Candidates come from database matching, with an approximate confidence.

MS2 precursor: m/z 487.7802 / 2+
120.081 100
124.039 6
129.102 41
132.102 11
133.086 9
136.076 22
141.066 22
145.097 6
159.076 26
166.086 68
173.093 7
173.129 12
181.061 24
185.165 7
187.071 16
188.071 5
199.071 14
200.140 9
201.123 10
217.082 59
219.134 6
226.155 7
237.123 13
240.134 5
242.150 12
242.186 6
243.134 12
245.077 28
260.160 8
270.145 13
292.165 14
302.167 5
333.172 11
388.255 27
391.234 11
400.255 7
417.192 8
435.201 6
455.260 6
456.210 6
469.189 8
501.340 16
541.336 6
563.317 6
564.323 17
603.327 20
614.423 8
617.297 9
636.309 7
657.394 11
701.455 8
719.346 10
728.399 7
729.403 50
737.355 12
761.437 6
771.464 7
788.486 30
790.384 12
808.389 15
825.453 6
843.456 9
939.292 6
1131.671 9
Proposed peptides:
#1 GESSLIKQL [0.99]
PTMs: none | Explained intensity: 21% | Backbone bonds with an ion: 7 of 8 | From protein: AT-rich interactive domain-containing protein 2 (ARID2, Q68CP9) | Species: Homo sapiens | Neutral mass: 973.546 Da | Residues whose order the peaks leave open: G1-E2
Matched peaks:
y1	132.102
y2	260.160
y3	388.255
y4	501.340
y5	614.423
y6	701.455
y7	788.486
b2	187.071
b8	843.456
y2-H2O	242.150
y2-NH3	243.134
y7-NH3	771.464
b5-H2O	456.210
b8-H2O	825.453
a2	159.076

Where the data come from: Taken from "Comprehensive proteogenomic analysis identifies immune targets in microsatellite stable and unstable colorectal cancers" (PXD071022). The sample was taken from Homo sapiens. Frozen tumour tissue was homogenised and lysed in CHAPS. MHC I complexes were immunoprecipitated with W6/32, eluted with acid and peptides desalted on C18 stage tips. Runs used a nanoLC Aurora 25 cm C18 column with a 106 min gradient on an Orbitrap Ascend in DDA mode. Recorded for this sample: material: primary tumor tissue (large intestine); clinical group: colorectal adenocarcinoma; extract: HLA class I peptides (W6/32 immunoprecipitation). Protease digestion: not performed. The instrument was Orbitrap Ascend.